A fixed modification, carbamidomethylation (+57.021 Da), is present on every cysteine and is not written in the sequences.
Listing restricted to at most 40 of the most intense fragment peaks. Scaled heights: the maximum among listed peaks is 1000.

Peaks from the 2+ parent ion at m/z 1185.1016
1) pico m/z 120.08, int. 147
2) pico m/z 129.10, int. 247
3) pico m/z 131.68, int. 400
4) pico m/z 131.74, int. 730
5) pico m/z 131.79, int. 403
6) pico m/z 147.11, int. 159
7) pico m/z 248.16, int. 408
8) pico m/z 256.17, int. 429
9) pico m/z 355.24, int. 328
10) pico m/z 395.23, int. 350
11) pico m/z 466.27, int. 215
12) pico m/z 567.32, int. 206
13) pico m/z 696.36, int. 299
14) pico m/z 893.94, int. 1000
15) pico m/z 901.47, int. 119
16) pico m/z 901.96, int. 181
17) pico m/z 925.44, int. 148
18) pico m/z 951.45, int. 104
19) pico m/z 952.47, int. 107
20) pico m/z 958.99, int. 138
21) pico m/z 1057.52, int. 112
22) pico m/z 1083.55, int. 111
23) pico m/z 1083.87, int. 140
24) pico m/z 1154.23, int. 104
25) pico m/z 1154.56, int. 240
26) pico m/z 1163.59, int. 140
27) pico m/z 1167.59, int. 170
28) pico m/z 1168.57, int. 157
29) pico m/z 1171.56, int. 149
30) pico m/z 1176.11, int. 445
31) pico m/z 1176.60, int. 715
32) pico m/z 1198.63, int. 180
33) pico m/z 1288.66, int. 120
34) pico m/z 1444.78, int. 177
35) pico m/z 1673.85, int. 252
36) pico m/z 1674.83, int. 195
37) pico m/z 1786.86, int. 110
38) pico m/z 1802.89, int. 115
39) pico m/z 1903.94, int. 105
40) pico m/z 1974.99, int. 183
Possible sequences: {"GVVVIDGSTVRDFVNDETAFTK": "99%"}
PTMs: none
Precursor error: -1.0 ppm
Cleavages seen: 12 of 21
Measured neutral mass: 2368.189 Da
Identified fragments: 893.94 (y16(2+)), 1176.60 (parent-17(2+)), 1176.11 (parent-18(2+)), 256.17 (b3), 248.16 (y2), 395.23 (y3), 355.24 (b4), 696.36 (y6), 1673.85 (b16), 129.10 (a2), 466.27 (y4), 567.32 (y5), 1974.99 (b19), 901.96 (b17(2+)), 1198.63 (b12), 1444.78 (b14), 147.11 (y1), 1171.56 (y10), 925.44 (y8), 120.08 (imm. F), 1802.89 (b17), 1057.52 (y19(2+)), 1786.86 (y16), 952.47 (b18(2+)), 1903.94 (b18), 951.45 (y17(2+))

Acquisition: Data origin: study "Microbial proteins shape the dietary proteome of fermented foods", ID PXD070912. Sample details: material: tempeh; extract: SDS lysate, S-Trap tryptic peptides. Digest: trypsin. Instrument used: Orbitrap Exploris 480. Fragmentation used: HCD.